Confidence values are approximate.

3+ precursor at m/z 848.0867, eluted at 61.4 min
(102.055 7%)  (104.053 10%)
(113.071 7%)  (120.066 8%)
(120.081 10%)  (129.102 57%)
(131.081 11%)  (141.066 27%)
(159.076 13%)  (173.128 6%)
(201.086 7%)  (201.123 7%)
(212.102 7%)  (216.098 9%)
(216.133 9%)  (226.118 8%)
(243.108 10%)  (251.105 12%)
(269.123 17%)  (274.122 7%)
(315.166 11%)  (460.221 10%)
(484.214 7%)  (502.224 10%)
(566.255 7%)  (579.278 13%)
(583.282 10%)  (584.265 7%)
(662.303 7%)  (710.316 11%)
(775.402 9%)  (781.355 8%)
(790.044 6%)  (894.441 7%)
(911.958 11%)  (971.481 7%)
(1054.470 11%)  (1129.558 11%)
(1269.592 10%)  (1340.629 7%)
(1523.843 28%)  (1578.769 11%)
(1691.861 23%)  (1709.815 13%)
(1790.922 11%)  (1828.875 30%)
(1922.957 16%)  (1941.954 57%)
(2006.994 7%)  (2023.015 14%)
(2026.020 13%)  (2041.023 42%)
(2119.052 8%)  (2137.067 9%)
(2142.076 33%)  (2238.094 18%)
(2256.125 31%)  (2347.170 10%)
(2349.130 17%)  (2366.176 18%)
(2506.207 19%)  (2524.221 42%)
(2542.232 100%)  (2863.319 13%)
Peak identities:
120.066 → y1 +T
251.105 → y2 +M
579.278 → y5 +KAE
710.316 → y6 +M
781.355 → y7 +A
894.441 → y8 +L
1054.470 → y9 +C[Carbamidomethyl]
1269.592 → y11 +SK
1340.629 → y12 +A
1828.875 → y16
1941.954 → y17 +I
971.481 → y17++
2041.023 → y18 +V
2142.076 → y19 +T
2256.125 → y20 +N
159.076 → b2 +GT
502.224 → b5 +QNT
102.055 → y1-H2O
662.303 → y12-NH3++
2023.015 → y18-H2O
2238.094 → y20-H2O
2366.176 → y21-H2O
141.066 → b2-H2O
269.123 → b3-H2O
484.214 → b5-H2O
583.282 → b6-H2O
584.265 → b6-NH3
131.081 → a2
2542.232 → precursor
173.128 → TV-CO internal
201.086 → AE internal
201.123 → TV internal
216.098 → NT internal
216.133 → SK internal
243.108 → QN internal
274.122 → IC[Carbamidomethyl] internal
315.166 → NTV internal
460.221 → VIC[Carbamidomethyl]S internal
104.053 → immonium M
Peptide call: GTQNTVIC[Carbamidomethyl]SKLASKC[Carbamidomethyl]LAMKAEMT
Conf.: confident, 99%
Lower-ranked matches: none
Theoretical neutral mass: 2541.2423 Da
Matched intensity: 63%
Bonds covered: 15 of 22
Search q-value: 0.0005
Source protein: Epithelial cell adhesion molecule (Epcam, Q99JW5)
Residues: 52-74
Species: Mus musculus
Observed mass: 2541.238 Da
Residues whose order the peaks leave open: G1-T2, C8-L11, S13-K14, K19-E21

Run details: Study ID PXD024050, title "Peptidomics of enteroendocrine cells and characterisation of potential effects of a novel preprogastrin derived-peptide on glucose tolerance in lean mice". Sample species: Mus musculus. The workflow contained no protease digestion step. Mass spectrometer used: Q Exactive.